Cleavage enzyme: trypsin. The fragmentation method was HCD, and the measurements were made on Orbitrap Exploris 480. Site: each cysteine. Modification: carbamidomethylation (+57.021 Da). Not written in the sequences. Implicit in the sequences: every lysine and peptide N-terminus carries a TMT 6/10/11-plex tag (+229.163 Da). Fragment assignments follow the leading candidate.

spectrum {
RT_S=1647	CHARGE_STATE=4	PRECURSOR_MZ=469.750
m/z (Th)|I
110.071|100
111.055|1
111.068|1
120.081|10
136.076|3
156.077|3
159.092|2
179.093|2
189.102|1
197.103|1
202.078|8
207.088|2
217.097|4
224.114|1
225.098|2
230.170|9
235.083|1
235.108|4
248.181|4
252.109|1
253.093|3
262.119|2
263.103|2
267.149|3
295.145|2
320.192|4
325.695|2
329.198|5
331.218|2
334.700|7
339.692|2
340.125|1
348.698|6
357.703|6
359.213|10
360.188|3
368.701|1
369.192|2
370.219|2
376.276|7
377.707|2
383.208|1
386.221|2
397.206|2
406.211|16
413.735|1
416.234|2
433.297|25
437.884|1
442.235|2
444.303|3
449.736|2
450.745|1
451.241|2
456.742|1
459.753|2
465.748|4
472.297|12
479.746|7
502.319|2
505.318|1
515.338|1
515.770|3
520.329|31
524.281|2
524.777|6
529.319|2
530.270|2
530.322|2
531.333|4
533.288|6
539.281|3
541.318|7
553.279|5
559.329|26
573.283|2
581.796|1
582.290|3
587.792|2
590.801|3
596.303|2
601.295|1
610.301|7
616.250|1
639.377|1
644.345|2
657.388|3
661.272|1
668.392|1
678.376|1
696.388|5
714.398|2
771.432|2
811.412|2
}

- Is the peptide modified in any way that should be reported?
  Modified: yes (deamidation on N5).

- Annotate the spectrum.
  - 376.276: y_1 +K
- 433.297: y_2 +G
- 520.329: y_3 +S
- 657.388: y_4 +H
- 329.198: y_4 2+
- 771.432: y_5 +N
- 386.221: y_5 2+
- 459.753: y_6 2+ +F
- 533.288: y_7 2+ +F
- 590.801: y_8 2+ +N(deam)
- 359.213: b_1 +E
- 472.297: b_2 +L
- 559.329: b_3 +S
- 696.388: b_4 +H
- 348.698: b_4 2+
- 811.412: b_5 +N(deam)
- 406.211: b_5 2+
- 479.746: b_6 2+ +F
- 553.279: b_7 2+ +F
- 610.301: b_8 2+ +N
- 502.319: y_3-H2O
- 639.377: y_4-H2O
- 320.192: y_4-H2O 2+
- 377.707: y_5-NH3 2+
- 450.745: y_6-H2O 2+
- 451.241: y_6-NH3 2+
- 524.281: y_7-H2O 2+
- 524.777: y_7-NH3 2+
- 581.796: y_8-H2O 2+
- 582.290: y_8-NH3 2+
- 541.318: b_3-H2O
- 678.376: b_4-H2O
- 339.692: b_4-H2O 2+
- 397.206: b_5-H2O 2+
- 601.295: b_8-H2O 2+
- 331.218: a_1
- 444.303: a_2
- 531.333: a_3
- 668.392: a_4
- 197.103: int SH-CO
- 207.088: int SH-H2O
- 224.114: int NH-CO
- 225.098: int SH
- 235.108: int N(deam)F-CO
- 252.109: int NH
- 253.093: int HN(deam)
- 262.119: int FN
- 263.103: int N(deam)F
- 267.149: int FF-CO
- 295.145: int FF
- 340.125: int SHN(deam)
- 110.071: immonium H
- 120.081: immonium F
- 230.170: tag ion

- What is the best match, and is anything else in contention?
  {"ELSHN(deam)FFNHSGK": "99%"}

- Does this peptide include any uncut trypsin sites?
  No missed cleavages.

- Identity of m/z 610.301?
  Identity of m/z 610.301: b_8 2+ - the first 8 residues (ELSHNFFN), charge 2+.